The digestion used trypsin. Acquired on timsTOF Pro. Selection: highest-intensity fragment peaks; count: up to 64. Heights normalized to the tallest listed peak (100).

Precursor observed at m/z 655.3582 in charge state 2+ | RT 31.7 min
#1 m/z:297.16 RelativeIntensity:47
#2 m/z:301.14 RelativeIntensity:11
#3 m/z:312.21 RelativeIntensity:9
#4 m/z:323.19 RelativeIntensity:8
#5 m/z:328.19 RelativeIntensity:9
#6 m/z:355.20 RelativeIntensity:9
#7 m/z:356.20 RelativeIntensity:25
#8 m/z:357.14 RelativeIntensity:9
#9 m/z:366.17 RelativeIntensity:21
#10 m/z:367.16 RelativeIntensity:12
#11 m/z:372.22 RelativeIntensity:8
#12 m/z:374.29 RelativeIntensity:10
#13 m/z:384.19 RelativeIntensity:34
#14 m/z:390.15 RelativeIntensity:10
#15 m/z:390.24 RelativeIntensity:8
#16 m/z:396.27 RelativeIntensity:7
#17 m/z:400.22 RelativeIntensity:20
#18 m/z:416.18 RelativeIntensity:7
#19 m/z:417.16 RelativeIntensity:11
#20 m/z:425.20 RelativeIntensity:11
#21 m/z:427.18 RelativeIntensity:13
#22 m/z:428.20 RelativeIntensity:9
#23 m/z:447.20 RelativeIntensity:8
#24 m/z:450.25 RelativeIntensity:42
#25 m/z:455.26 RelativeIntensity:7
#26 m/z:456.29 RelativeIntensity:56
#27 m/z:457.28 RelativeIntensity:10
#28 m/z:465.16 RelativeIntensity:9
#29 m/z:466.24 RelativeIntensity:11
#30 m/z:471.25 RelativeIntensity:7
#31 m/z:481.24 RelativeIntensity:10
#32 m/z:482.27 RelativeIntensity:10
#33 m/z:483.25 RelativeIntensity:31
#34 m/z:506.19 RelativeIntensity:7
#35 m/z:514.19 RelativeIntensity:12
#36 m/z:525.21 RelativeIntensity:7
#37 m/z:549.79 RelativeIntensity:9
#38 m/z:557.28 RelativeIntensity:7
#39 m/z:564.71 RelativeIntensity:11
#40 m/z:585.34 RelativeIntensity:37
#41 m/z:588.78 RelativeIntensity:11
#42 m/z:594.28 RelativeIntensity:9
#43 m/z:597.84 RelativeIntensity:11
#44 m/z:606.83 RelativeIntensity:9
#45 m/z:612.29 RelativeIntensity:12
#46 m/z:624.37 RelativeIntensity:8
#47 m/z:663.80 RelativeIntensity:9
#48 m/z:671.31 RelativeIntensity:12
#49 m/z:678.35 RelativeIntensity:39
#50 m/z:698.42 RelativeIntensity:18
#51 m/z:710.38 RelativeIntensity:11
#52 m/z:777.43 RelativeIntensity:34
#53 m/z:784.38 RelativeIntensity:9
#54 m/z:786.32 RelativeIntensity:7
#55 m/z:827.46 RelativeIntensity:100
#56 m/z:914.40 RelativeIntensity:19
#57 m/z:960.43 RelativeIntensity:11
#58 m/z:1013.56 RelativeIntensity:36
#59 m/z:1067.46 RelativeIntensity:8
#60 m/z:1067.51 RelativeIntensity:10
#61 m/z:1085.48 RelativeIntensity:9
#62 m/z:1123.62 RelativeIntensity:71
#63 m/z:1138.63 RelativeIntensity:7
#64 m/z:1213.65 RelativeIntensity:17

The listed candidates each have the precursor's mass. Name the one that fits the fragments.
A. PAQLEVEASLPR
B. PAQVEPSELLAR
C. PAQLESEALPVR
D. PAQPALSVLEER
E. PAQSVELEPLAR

E
The matched b and y ions number 3 for A, 3 for B, 3 for C, 3 for D and 10 for E.

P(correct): 99%
Assignments:
| m/z | ion |
|---|---|
| 456.29 | y4 |
| 585.34 | y5 |
| 698.42 | y6 |
| 827.46 | y7 |
| 1013.56 | y9 |
| 606.83 | y11++ |
| 297.16 | b3 |
| 384.19 | b4 |
| 483.25 | b5 |
| 612.29 | b6 |
| 455.26 | y8-NH3++ |
| 1123.62 | y10-H2O |
| 366.17 | b4-H2O |
| 367.16 | b4-NH3 |
| 594.28 | b6-H2O |